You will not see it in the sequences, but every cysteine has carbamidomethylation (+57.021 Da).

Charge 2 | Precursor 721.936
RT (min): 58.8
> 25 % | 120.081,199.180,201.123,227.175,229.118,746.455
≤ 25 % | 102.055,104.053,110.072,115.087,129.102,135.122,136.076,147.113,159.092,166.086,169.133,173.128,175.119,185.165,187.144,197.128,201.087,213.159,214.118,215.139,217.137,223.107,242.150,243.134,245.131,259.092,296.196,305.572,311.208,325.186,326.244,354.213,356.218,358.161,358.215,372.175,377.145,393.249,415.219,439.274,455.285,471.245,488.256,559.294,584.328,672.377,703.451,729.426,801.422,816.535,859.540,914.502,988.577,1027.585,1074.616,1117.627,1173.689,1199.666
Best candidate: LIVEELPVR(cit)FVK, fairly confident, 90%
Monoisotopic mass: 1441.8545 Da | Cleavages seen: 7 of 11 | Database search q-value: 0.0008 | Species: Mus musculus | Residues whose order the peaks leave open: P7-R9, F10-V11
Labelled peaks: 147.113 y1; 393.249 y3; 746.455 y6; 859.540 y7; 988.577 y8; 1117.627 y9; 227.175 b2; 326.244 b3; 455.285 b4; 584.328 b5; 129.102 y1-H2O; 729.426 y6-NH3; 1199.666 y10-NH3; 199.180 a2; 354.213 internal PVR(cit); 358.161 internal VEE; 372.175 internal EEL; 471.245 internal IVEE; 102.055 E immonium; 120.081 F immonium

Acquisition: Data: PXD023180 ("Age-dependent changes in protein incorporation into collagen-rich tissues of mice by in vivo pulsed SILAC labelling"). Species sampled: Mus musculus. Sample conditions: treatment: pulsed SILAC heavy lysine diet. The digest was prepared with trypsin. Ions fragmented via HCD.